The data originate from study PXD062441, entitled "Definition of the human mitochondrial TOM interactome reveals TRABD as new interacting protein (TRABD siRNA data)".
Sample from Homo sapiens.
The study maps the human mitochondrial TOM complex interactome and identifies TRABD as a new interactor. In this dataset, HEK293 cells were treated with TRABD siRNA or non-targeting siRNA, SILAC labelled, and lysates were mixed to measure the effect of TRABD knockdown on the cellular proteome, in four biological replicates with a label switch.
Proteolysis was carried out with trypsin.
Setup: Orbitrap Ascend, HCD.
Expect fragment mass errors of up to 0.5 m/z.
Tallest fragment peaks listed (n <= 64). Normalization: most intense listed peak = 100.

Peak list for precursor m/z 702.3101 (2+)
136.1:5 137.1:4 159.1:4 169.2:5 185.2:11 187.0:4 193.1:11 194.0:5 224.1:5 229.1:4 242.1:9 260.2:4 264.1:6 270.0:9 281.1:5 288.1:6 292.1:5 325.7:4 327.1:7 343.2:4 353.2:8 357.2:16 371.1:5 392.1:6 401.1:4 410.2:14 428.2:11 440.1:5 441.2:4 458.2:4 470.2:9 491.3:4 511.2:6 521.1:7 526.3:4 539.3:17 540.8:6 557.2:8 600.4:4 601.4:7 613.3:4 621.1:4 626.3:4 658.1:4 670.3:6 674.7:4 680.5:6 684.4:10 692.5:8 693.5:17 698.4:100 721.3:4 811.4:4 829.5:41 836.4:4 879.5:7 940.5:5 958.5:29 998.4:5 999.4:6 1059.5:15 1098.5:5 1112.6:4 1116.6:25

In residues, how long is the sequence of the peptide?
It contains 13 residues.

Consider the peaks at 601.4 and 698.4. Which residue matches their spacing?
The observed gap, 97.0, agrees with the residue mass of proline (P), 97.1.

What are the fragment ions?
a2	159.1
b2-18	169.2
y1	185.2
b2	187.0
a3	260.2
b3-18	270.0
b3	288.1
y3	357.2
b5-18	428.2
y4	470.2
b6-18	557.2
y5	601.4
precursor-18^2	693.5
y6	698.4
y7-18	811.4
y7	829.5
y8-18	940.5
y8	958.5
y9	1059.5
y10-18	1098.5
y10	1116.6

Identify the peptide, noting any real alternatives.
  EGTGTEMPMIGDR(+10.01) | 99%

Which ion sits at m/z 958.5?
The peak at m/z 958.5 comes from y8, that is, the last 8 residues (EMPMIGDR), charge 1+.

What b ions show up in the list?
b2 and b3.